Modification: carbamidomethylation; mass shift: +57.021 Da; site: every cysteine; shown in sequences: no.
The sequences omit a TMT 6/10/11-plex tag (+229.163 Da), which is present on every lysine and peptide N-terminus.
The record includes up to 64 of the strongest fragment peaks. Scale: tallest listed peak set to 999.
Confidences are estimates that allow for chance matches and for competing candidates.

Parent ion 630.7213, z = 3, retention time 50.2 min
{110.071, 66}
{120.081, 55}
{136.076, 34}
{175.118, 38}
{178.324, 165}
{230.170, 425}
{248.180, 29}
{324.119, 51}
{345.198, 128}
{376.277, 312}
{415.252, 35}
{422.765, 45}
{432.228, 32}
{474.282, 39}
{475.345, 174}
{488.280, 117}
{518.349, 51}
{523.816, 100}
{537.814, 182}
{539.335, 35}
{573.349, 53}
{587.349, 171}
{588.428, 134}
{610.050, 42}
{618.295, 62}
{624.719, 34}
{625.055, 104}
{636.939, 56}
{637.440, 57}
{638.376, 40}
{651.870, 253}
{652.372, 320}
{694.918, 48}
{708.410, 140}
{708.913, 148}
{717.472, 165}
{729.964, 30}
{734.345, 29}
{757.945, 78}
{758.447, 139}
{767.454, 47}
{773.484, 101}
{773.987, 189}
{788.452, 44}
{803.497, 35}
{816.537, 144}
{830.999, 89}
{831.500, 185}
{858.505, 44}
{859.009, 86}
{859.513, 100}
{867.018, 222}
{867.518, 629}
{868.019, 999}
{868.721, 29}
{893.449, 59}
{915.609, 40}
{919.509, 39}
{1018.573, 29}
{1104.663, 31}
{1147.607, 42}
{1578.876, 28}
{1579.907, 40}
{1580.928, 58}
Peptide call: DSGEKVVEIVK
How sure: firm
Mods: only the fixed ones
Formula: C76[13C]12H151N16[15N]3O25
Monoisotopic mass: 1889.1442 Da
Precursor mass error: -1.1 ppm
Cleavages seen: 9 of 10
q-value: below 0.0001
Protein match: U4/U6.U5 tri-snRNP-associated protein 1 (SART1, O43290)
Location: 520-530
Taxon: Homo sapiens
Measured neutral mass: 1889.142 Da
Order taken from the database: G3-E4
Peak assignments:
  376.277 y1
  475.345 y2
  588.428 y3
  717.472 y4
  816.537 y5
  915.609 y6
  636.939 y7 2+
  729.964 y9 2+
  773.484 y10 2+
  345.198 b1
  432.228 b2
  618.295 b4
  488.280 b5 2+
  537.814 b6 2+
  587.349 b7 2+
  651.870 b8 2+
  708.410 b9 2+
  757.945 b10 2+
  624.719 parent-H2O 3+
  230.170 tag ion
  637.440 y7 2+ isotope
  652.372 b8 2+ isotope
  708.913 b9 2+ isotope
  758.447 b10 2+ isotope
  773.987 y10 2+ isotope

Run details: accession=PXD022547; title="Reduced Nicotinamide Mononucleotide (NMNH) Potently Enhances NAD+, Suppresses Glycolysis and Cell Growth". organism=Homo sapiens. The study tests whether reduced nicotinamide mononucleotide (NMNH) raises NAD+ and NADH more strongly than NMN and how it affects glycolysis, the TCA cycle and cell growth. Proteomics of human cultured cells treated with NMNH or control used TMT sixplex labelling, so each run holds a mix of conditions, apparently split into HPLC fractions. Recorded for this sample: material: cultured cells. The protein sample was treated with trypsin for digestion. MS/MS on Orbitrap Fusion Lumos, fragmentation by HCD.